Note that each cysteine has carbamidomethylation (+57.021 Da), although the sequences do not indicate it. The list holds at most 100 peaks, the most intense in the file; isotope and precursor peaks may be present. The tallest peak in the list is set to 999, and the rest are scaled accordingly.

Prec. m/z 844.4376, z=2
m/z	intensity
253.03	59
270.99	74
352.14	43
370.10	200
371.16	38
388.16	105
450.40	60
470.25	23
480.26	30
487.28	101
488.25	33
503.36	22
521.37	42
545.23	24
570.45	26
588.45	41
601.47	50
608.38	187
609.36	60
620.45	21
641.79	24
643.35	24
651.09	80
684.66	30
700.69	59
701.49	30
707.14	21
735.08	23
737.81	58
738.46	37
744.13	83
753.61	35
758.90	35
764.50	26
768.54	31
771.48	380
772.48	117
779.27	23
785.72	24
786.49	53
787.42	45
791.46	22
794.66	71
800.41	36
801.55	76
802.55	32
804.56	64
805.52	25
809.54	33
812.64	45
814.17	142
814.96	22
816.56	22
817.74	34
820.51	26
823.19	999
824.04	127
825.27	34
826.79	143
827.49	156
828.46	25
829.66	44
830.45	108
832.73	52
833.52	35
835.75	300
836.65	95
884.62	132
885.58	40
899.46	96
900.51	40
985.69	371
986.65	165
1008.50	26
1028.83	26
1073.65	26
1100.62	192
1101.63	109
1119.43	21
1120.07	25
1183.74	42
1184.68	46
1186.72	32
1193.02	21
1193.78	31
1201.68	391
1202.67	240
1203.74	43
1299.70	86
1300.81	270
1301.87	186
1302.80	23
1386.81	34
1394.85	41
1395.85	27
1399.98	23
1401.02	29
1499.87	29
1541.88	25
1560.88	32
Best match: [+43.0058]-GTSVVTDTIYSARFK, probability 0.75
Measured neutral mass: 1686.861 Da
Explained peaks:
370.10  b4-H2O
371.16  b4-H2O isotope
388.16  b4
450.40  y3
487.28  b5
488.25  b5 isotope
503.36  y4-H2O
521.37  y4
570.45  b6-H2O
588.45  b6
608.38  y5
609.36  y5 isotope
651.09  y11²⁺
744.13  y13²⁺
771.48  y6
772.48  y6 isotope
786.49  b8-H2O
804.56  b8
805.52  b8 isotope
835.75  prec-H2O²⁺
884.62  y7
885.58  y7 isotope
899.46  b9-H2O
900.51  b9-H2O isotope
985.69  y8
986.65  y8 isotope
1100.62  y9
1101.63  y9 isotope
1183.74  y10-H2O
1184.68  y10-NH3
1201.68  y10
1202.67  y10 isotope
1300.81  y11
1301.87  y11 isotope
1394.85  b13
1395.85  b13 isotope
1541.88  b14

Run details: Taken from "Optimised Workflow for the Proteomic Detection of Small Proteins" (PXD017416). Sample: Bacillus subtilis subsp. subtilis str. 168. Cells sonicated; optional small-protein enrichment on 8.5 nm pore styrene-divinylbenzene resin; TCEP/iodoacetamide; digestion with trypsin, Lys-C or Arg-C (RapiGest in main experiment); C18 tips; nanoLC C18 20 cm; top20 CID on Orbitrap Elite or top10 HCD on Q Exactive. Sample details: strain: 168 trp+; material: cells; extract: Lys-C digest; method: LTQ Orbitrap Elite, CID. For digestion, trypsin was used. Fragmentation by CID. Fragment masses are of low resolution, good to about 0.5 m/z.